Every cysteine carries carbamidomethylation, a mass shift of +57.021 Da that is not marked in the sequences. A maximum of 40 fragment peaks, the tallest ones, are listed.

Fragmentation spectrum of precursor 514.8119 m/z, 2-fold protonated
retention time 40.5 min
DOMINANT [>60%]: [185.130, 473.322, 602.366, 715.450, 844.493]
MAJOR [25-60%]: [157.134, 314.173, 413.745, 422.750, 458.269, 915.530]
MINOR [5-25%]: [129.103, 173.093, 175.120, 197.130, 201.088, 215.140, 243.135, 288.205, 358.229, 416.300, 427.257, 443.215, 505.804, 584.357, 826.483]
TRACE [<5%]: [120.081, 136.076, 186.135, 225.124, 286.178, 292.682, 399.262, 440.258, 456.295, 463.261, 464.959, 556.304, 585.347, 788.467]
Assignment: LAELEGKLR (firm)
Modified residues: none | Formula: C45H81N13O14 | Monoisotopic mass: 1027.6026 Da | Precursor mass error: +6.5 ppm | Matched intensity: 96% | Bond coverage: 8 of 8 | From protein: TNF receptor-associated factor 1 (TRAF1, Q13077) | Protein's organism: Homo sapiens | Measured neutral mass: 1027.609 Da
Fragment assignments: a2 157.134 | internal AE-CO 173.093 | y1 175.120 | b2 185.130 | b2+i 186.135 | internal AE 201.088 | internal EL-CO 215.140 | internal EL-H2O 225.124 | internal EL 243.135 | a3 286.178 | y2 288.205 | y5-H2O^2 292.682 | b3 314.173 | y6^2 358.229 | a4 399.262 | y7-H2O^2 413.745 | y3 416.300 | y7^2 422.750 | b4 427.257 | internal AELE 443.215 | y4-NH3 456.295 | y8^2 458.269 | y4 473.322 | p-H2O^2 505.804 | b5 556.304 | y5-H2O 584.357 | y5 602.366 | y6 715.450 | y7-H2O 826.483 | y7 844.493 | y8 915.530

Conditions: The sample under study is from Homo sapiens. Precursor fragmentation: HCD.